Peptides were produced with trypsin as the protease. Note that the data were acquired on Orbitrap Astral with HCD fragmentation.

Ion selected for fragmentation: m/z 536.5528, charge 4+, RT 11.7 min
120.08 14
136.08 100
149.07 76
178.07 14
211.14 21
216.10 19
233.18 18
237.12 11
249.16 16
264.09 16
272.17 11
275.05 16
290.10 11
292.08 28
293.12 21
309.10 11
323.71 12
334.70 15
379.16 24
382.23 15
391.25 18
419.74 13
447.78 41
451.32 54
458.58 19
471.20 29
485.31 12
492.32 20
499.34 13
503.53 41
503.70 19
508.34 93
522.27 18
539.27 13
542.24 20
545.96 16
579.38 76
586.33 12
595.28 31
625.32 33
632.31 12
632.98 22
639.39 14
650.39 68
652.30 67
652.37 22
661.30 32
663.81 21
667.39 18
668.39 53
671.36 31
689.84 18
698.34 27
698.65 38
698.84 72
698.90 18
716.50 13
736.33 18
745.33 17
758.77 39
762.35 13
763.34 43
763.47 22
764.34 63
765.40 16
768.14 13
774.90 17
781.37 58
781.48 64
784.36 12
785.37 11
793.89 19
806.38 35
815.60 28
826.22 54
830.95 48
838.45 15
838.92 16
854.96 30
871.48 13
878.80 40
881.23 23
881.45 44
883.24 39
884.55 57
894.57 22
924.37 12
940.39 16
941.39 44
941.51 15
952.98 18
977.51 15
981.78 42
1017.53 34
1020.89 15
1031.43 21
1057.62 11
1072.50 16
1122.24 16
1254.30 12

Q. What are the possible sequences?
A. [TMTpro]-YISLIYTNYEAGK[TMTpro] [0.99]

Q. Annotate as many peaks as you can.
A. [(136.08, "immonium Y"), (379.16, "internal-YTN"), (451.32, "y(1)"), (508.34, "y(2)"), (579.38, "y(3)"), (625.32, "y(8)^2"), (650.39, "b(3)-18"), (668.39, "b(3)"), (763.47, "b(4)-18"), (781.48, "b(4)"), (838.45, "y(12)^2"), (871.48, "y(5)"), (894.57, "b(5)"), (1057.62, "b(6)")]

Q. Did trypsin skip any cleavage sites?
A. Zero.

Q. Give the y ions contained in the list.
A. y1, y2, y3, y5, y8 and y12.

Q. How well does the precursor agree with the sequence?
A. The m/z calculates to 536.5537, so the error is -1.7 ppm.

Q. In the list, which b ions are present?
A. b3, b4, b5 and b6.